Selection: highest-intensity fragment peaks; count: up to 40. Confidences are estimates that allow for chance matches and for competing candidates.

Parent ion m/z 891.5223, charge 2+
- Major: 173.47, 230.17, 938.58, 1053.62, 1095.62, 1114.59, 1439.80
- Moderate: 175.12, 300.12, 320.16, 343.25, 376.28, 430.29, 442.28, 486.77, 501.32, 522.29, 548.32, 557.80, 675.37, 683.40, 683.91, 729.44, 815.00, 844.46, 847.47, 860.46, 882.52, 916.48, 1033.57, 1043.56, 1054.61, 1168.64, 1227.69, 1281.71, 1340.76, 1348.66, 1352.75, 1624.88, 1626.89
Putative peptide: (+229.16)-LSALDDGAAALLPVAR, 0.99
Mods: a TMT 6/10/11-plex tag on the N-terminus
Theoretical neutral mass: 1781.0250 Da
Error: +2.8 ppm
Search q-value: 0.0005
Neutral mass: 1781.030 Da
Order taken from the database: G7-A9, P13-A15
Interpreted peaks: 175.12 (y1), 230.17 (intact tag), 343.25 (b1), 430.29 (b2), 442.28 (y4), 501.32 (b3), 729.44 (b5), 844.46 (b6), 882.52 (prec-H2O²⁺), 938.58 (y10), 1043.56 (b9), 1053.62 (y11), 1114.59 (b10), 1168.64 (y12), 1227.69 (b11), 1281.71 (y13), 1340.76 (b12), 1352.75 (y14), 1439.80 (y15)

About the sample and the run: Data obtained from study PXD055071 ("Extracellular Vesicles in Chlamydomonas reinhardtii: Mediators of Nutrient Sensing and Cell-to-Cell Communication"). Species sampled: Chlamydomonas reinhardtii. Sample details: material: extracellular vesicles from culture medium. Proteins were digested with trypsin. How were the spectra acquired? On Orbitrap Fusion, using HCD.